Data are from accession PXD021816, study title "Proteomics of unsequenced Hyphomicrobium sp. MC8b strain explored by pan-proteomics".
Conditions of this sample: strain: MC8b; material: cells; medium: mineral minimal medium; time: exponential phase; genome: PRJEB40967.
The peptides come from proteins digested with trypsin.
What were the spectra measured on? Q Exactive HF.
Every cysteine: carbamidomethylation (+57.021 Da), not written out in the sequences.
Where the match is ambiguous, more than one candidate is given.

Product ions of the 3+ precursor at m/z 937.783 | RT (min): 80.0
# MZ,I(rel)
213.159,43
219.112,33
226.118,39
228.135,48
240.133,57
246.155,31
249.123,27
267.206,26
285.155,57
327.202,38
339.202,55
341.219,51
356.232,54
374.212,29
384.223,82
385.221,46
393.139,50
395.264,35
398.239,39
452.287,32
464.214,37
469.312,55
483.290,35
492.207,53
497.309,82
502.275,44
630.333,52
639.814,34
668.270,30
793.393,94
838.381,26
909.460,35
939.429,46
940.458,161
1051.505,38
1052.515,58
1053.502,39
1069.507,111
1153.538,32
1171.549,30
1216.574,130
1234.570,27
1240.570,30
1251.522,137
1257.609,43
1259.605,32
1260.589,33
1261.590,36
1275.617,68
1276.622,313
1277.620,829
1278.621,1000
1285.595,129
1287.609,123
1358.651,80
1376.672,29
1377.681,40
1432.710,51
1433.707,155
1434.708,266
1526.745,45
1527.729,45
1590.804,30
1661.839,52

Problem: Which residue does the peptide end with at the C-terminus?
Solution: It is arginine (R).

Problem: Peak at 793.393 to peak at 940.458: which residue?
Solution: Peak-to-peak difference 147.065; matches phenylalanine (F), residue mass 147.068.

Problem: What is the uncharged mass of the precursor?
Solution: From (m/z − 1.00728) × 3 we get 2810.327 Da.

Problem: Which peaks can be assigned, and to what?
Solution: 246.155 is y2+ +AR, 374.212 is y3+ +Q, 502.275 is y4+ +Q, 630.333 is y5+ +Q, 793.393 is y6+ +Y, 940.458 is y7+ +F, 1069.507 is y8+ +E, 1216.574 is y9+ +F, 1287.609 is y10+ +A, 1358.651 is y11+ +A, 1526.745 is y13+ +PA, 1052.515 is y19++, 1171.549 is b10+, 1285.595 is b11+ +N, 1051.505 is y8-H2O+, 1153.538 is b10-H2O+, 1257.609 is a11+, 240.133 is PAA internal

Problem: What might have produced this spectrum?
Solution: FREQFASAFSNPAAAFEFYQQQAR
Posterior probability: 0.99
Other candidates: none

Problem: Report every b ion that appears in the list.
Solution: b10 and b11.

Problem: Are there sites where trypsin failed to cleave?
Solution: The peptide has 1, after R2.